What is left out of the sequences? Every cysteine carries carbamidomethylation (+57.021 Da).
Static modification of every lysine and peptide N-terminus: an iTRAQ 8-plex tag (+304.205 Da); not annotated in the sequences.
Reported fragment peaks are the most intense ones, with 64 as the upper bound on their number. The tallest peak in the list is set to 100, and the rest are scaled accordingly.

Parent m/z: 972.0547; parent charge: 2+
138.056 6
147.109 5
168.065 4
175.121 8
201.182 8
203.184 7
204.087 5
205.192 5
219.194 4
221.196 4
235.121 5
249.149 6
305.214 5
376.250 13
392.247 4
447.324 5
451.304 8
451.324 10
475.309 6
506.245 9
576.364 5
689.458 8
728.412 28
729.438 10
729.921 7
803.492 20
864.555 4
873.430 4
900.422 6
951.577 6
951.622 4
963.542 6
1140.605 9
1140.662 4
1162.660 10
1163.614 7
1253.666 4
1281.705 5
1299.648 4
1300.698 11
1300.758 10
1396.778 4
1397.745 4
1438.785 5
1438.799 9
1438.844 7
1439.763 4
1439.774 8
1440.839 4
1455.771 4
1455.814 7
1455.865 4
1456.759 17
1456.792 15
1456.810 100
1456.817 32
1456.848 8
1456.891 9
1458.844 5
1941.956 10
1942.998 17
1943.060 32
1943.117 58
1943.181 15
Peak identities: whole tag = 305.214 | b1 = 376.250 | a2 = 447.324 | y1 = 451.324 | b2 = 475.309 | b3 = 576.364 | b4 = 689.458 | b5 = 803.492 | precursor-NH3²⁺ = 963.542 | y7 = 1140.605
Leading candidate: AVTLNPDNSYIK [90%]
Modifications: only the fixed ones; Molecular formula: C73[13C]14H143N21[15N]2O26; Monoisotopic mass: 1942.0985 Da; Precursor mass error: -1.9 ppm; Share of listed intensity explained: 13%; Cleavages seen: 6 of 11; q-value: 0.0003; Protein's organism: Felis catus; Measured neutral mass: 1942.095 Da

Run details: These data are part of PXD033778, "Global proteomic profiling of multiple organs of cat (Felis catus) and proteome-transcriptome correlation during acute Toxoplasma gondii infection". organism=Felis catus. Sample details: time: 7 days post-infection. The digestion used trypsin. Recorded on TripleTOF 5600.